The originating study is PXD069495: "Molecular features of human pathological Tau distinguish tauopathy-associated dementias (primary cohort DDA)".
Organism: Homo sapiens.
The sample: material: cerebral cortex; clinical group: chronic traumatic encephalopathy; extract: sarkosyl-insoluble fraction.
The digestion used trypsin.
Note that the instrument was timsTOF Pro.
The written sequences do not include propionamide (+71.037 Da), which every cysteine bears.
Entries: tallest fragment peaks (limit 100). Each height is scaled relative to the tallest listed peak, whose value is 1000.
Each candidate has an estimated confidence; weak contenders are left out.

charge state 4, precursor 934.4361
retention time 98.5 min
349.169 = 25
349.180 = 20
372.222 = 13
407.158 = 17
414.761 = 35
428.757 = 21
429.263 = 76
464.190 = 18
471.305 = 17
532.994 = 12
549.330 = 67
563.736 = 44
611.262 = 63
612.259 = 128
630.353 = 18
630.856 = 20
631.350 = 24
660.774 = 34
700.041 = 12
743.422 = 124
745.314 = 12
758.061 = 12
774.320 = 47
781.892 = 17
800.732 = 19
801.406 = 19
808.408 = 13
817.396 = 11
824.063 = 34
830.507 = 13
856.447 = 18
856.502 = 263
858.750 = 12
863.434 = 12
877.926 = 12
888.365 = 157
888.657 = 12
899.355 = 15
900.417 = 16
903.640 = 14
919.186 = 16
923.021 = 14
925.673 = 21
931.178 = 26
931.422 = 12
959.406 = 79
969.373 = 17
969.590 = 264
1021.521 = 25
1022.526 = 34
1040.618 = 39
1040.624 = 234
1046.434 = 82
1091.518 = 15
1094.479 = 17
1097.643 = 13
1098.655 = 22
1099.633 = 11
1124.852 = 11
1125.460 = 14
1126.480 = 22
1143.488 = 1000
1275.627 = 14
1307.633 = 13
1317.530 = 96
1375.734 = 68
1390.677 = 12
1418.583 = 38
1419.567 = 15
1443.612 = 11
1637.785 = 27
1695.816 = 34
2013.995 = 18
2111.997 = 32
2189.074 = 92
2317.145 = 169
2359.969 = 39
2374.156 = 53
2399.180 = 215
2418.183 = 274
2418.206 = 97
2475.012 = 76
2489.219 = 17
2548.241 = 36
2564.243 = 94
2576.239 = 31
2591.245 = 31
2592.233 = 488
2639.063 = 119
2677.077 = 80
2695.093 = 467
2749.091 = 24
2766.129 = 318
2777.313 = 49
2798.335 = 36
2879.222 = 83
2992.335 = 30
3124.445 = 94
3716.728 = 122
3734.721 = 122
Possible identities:
* RPYGVGLLIAGYDDM(ox)GPHIFQTCPSANYFDCR, 99%
Elemental formula: C166H244N44O49S3
Calculated monoisotopic mass: 3733.7116 Da
Mass error: +1.0 ppm
Cleavages seen: 20 of 31
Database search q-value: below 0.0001
Source protein: Proteasome subunit alpha type-1 (PSMA1, P25786)
Protein's organism: Homo sapiens
Precursor neutral mass: 3733.715 Da
Stretches of unproven order: R1-L7, D14-M15, G16-I19, C31-R32
Assigned peaks:
349.169  y2
407.158  int. AGYD
428.757  b8(2+)
464.190  y3
549.330  b11(2+)
563.736  y9-17(2+)
611.262  y4
630.856  b12(2+)
743.422  b7
774.320  y5
856.502  b8
888.365  y6
959.406  y7
969.590  b9
1021.521  b19(2+)
1040.624  b10
1046.434  y8
1097.643  b11
1125.460  y9-18
1143.488  y9
1317.530  y10
1375.734  b13
1418.583  y11
1637.785  b15
2189.074  b20
2317.145  b21
2359.969  y19
2418.183  b22
2475.012  y20
2564.243  a23
2592.233  b23
2677.077  y22-18
2695.093  y22
2749.091  y23-17
2766.129  y23
2879.222  y24
2992.335  y25
3124.445  b28
3734.721  precursor